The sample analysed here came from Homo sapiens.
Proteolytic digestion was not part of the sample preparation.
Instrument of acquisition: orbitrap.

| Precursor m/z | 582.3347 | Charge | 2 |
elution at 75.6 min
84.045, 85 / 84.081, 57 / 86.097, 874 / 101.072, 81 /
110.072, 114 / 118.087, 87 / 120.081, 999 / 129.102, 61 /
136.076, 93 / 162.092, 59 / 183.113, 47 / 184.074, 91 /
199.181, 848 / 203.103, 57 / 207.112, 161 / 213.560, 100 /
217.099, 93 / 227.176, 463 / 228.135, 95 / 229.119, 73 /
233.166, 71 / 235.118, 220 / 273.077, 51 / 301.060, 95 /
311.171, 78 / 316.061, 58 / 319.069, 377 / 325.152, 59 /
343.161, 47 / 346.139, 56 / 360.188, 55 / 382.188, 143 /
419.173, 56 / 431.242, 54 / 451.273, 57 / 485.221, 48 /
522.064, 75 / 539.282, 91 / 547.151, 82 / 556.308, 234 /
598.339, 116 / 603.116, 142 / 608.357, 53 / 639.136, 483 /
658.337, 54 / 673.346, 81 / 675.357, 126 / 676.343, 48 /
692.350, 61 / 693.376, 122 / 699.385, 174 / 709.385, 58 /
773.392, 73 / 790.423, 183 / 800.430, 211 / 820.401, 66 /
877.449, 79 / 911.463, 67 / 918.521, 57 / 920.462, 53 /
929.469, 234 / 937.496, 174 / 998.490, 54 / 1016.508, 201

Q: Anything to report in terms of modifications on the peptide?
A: No.

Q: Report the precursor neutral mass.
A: Mass (neutral) 1162.655 Da, computed as (m/z − 1.00728) × 2.

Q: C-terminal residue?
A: V, that is, valine.

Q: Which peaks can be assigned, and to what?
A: y1 +V (118.087), y3 +NQ (360.188), y5 +PV (556.308), y6 +H (693.376), y7 +P (790.423), y8 +F (937.496), b2 +LL (227.176), b5 +FPH (608.357), b8 +PVN (918.521), y2-H2O (228.135), y2-NH3 (229.119), y3-NH3 (343.161), y5-NH3 (539.282), y6-NH3 (676.343), y7-NH3 (773.392), y8-NH3 (920.462), a2 (199.181), int. PH (235.118), int. PVN (311.171), int. FPH (382.188), int. PHPV (431.242), int. PHPVNQ (673.346), immonium Q-NH3 (84.045), immonium L/I (86.097), immonium Q (101.072), immonium H (110.072), immonium F (120.081)

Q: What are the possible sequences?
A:
- LLFPHPVNQV (prob. 0.99)

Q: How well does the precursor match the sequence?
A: The error is +4.3 ppm relative to the theoretical m/z of 582.3322.

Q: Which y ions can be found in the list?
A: y1, y3, y5, y6, y7 and y8.

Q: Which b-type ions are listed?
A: b2, b5 and b8.

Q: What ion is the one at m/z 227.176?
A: The peak at m/z 227.176 is the ion b2, which here means the first 2 residues (LL), charge 1+.